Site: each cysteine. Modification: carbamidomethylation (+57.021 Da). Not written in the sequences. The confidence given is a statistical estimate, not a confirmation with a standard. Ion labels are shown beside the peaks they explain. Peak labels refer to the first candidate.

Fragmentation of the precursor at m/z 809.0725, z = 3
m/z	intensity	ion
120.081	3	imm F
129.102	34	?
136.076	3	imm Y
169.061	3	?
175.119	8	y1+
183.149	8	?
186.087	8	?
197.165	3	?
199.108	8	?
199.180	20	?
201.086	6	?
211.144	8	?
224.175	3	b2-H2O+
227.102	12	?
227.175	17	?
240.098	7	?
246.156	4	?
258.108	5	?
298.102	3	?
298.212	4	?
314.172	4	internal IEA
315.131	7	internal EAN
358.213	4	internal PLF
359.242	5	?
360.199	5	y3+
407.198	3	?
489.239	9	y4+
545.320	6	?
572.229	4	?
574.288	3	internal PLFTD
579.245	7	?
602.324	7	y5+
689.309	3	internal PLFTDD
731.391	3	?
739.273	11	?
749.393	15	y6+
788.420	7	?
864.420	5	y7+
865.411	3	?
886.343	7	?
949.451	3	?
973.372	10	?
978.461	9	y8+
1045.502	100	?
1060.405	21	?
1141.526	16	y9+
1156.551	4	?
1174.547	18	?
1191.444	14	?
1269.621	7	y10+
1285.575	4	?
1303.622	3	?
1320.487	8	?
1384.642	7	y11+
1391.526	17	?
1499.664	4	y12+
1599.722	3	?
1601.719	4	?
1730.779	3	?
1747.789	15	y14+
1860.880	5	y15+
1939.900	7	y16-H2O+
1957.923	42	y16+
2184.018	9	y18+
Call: KLPEPLFTDDKYNDFIEANR [high, 99%]
Modifications: none; Precursor mass error: -0.2 ppm; Intensity explained: 33%; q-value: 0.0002; Order not shown by the fragments: K1-L2, P3-E4, F7-T8, A18-N19

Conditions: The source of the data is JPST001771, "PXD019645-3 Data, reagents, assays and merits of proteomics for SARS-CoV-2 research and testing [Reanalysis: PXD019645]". Sample details: material: cells. The proteins had been digested by trypsin. Acquisition was done on Orbitrap Fusion Lumos.